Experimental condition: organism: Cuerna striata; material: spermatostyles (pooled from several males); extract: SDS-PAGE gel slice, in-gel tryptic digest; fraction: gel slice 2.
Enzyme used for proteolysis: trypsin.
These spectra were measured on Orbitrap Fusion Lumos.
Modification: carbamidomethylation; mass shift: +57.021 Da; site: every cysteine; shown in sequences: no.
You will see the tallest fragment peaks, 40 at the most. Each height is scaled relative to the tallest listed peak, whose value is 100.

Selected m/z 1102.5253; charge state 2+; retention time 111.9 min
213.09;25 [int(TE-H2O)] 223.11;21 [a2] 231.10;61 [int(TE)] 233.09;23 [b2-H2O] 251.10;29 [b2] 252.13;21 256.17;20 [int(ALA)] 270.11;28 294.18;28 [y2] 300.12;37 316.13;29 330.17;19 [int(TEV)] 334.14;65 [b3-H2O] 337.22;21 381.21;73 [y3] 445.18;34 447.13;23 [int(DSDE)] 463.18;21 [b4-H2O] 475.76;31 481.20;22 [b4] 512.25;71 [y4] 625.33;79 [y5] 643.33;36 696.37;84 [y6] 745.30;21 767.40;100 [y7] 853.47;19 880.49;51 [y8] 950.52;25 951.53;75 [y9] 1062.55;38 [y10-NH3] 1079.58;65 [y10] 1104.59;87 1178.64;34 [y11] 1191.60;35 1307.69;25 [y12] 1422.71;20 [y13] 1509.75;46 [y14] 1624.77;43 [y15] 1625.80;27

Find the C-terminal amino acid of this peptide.
Lysine (K).

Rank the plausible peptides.
YSTEVDSDEVQALAALMSFK 0.99

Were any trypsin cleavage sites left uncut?
No site was missed.

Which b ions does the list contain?
b2 and b4.

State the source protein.
Glutamate dehydrogenase (g.30546, A0A1B6F7Z4, Cuerna arida), residues 137 to 156.

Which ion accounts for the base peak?
The peak at m/z 767.40 is assigned to y7, which represents the last 7 residues (AALMSFK), charge 1+.